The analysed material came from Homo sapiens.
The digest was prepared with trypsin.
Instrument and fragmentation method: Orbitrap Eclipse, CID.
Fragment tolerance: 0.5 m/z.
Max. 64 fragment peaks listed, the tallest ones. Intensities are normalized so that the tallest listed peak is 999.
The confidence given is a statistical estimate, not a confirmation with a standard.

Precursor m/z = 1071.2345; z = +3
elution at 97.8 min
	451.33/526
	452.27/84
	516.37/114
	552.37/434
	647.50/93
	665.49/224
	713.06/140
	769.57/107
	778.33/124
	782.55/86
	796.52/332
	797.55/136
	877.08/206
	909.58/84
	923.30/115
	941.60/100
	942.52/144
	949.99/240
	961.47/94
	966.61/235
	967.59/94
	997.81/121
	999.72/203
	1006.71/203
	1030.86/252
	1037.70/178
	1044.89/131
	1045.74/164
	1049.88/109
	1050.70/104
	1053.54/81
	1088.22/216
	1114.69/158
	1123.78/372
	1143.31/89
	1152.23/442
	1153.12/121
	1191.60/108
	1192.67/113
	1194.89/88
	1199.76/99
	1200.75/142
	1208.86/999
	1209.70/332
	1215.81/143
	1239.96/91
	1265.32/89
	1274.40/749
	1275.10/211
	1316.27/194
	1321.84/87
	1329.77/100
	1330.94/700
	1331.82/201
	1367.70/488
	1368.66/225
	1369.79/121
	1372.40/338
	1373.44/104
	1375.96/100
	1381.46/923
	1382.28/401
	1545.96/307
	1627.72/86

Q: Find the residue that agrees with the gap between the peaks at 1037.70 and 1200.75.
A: It works out to 163.05, which fits tyrosine (Y) (residue mass 163.06).

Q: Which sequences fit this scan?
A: (tmtpro)-TVDGM(ox)QQEGTPYTGILYAGIMLTK(tmtpro)
Probability correct: 99%
Other possibilities: n/a

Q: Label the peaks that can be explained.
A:
| m/z | ion |
|---|---|
| 1208.86 | b20(2+) |
| 1381.46 | b23(2+) |
| 1274.40 | b21(2+) |
| 1330.94 | b22(2+) |
| 451.33 | y1 |
| 1367.70 | b10 |
| 1152.23 | b19(2+) |
| 552.37 | y2 |
| 1123.78 | b18(2+) |
| 1372.40 | b23-H2O(2+) |
| 796.52 | y4 |
| 949.99 | b15(2+) |
| 966.61 | y6 |
| 1368.66 | b10 M+1 |
| 665.49 | y3 |
| 1088.22 | b17(2+) |
| 1006.71 | b16(2+) |
| 1037.70 | y7 |
| 1114.69 | b18-H2O(2+) |
| 1200.75 | y8 |
| 797.55 | y4 M+1 |
| 923.30 | y14(2+) |
| 1191.60 | b8-H2O |
| 1199.76 | b20-H2O(2+) |
| 967.59 | y6 M+1 |
| 647.50 | y3-H2O |
| 1265.32 | b21-H2O(2+) |
| 1143.31 | b19-H2O(2+) |
| 1194.89 | y19(2+) |
| 1321.84 | b22-H2O(2+) |
| 1627.72 | b12 |
| 909.58 | y5 |
| 452.27 | y1 M+1 |

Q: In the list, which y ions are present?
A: y1, y2, y3, y4, y5, y6, y7, y8, y14 and y19.

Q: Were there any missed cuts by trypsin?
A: None present.

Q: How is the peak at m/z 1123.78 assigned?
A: Identity of m/z 1123.78: b18(2+) - the first 18 residues (TVDGMQQEGTPYTGILYA), charge 2+.